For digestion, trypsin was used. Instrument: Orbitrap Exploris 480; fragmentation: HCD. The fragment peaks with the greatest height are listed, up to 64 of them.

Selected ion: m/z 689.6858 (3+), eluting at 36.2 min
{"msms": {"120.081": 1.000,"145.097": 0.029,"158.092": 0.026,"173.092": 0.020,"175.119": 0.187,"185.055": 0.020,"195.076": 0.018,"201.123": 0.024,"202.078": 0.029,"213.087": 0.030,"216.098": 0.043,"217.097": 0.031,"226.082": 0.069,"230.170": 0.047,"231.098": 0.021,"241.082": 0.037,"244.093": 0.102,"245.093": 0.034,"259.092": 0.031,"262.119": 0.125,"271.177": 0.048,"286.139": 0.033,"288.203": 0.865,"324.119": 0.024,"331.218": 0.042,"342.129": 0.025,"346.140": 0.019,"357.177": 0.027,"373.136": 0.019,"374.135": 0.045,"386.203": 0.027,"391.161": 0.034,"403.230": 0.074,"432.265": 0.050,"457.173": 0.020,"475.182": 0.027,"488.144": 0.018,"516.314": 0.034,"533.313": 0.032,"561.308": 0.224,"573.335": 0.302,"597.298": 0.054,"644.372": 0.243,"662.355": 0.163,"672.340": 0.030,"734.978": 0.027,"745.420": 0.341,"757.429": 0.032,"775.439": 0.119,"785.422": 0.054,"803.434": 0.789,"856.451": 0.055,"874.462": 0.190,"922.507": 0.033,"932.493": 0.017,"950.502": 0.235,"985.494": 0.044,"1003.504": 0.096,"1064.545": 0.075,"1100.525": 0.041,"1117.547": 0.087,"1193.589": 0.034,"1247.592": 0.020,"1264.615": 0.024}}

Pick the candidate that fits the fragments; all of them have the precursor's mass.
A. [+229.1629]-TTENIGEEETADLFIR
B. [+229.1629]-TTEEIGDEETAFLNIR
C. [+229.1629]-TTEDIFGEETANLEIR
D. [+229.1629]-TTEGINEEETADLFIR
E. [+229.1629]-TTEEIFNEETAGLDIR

E fits best. Per candidate, the matched b and y ions number 5 for A, 7 for B, 6 for C, 5 for D and 18 for E.

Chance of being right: 0.99
Matched peaks:
- 120.08: F immonium
- 145.10: internal-TA-28
- 158.09: y1-17
- 173.09: internal-TA
- 175.12: y1
- 213.09: internal-TE-18
- 216.10: internal-NE-28
- 226.08: internal-NE-18
- 230.17: tag ion
- 231.10: internal-TE
- 241.08: internal-EE-18
- 244.09: internal-NE
- 259.09: internal-EE
- 262.12: internal-FN
- 271.18: y2-17
- 286.14: internal-GLD
- 288.20: y2
- 331.22: b1
- 357.18: internal-AGLD
- 373.14: internal-NEE
- 386.20: y3-17
- 391.16: internal-FNE
- 403.23: y3
- 432.27: b2
- 516.31: y4
- 533.31: a3
- 561.31: b3
- 573.34: y5
- 644.37: y6
- 672.34: b4-18
- 745.42: y7
- 775.44: a5
- 785.42: b5-18
- 803.43: b5
- 856.45: y8-18
- 874.46: y8
- 922.51: a6
- 932.49: b6-18
- 950.50: b6
- 985.49: y9-18
- 1003.50: y9
- 1064.55: b7
- 1100.53: y10-17
- 1117.55: y10
- 1193.59: b8
- 1247.59: y11-17
- 1264.62: y11